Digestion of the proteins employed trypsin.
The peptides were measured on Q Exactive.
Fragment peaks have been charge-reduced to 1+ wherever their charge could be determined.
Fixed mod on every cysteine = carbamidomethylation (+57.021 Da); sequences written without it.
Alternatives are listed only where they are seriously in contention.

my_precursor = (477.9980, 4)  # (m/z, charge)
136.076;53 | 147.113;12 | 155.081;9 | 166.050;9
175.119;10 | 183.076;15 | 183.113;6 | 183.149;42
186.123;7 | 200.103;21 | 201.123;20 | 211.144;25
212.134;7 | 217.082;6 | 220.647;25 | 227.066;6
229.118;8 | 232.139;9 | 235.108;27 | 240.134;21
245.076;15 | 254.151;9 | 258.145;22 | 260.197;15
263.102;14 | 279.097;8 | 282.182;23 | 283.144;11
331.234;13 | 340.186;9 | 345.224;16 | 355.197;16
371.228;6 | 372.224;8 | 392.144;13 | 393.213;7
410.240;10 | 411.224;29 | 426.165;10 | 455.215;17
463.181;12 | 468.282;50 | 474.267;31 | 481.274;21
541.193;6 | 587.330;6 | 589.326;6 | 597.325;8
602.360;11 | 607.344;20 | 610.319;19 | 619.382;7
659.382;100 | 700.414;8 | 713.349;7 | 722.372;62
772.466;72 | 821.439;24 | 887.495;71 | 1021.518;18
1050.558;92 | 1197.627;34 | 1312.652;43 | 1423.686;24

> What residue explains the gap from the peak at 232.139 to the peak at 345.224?
The distance between the peaks is 113.085, which fits the residue mass of leucine or isoleucine (L/I), 113.084.

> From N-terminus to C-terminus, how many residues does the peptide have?
The peptide has 16 residues.

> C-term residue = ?
It is arginine (R).

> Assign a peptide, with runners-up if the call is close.
KEPIEDFYDIGKELGR
Confidence: 99%

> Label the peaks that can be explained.
136.076 Y immonium
175.119 y1
183.149 internal PI-CO
186.123 internal GK
201.123 internal DI-CO
211.144 internal PI
217.082 internal ED-CO
227.066 internal ED-H2O
229.118 internal DI
232.139 y2
235.108 internal DF-CO
240.134 b2-H2O
245.076 internal ED
258.145 b2
263.102 internal DF
279.097 internal YD
340.186 internal EPI
345.224 y3
355.197 b3
371.228 internal KEL
392.144 internal EDF
426.165 internal DFY
455.215 internal PIED
468.282 b4
474.267 y4
541.193 internal DFYD
597.325 b5
602.360 y5
659.382 y6
772.466 y7
887.495 y8
1050.558 y9
1197.627 y10
1312.652 y11
1423.686 y12-H2O

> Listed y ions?
y1, y2, y3, y4, y5, y6, y7, y8, y9, y10 and y11.

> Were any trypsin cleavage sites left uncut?
2, after K1 and K12.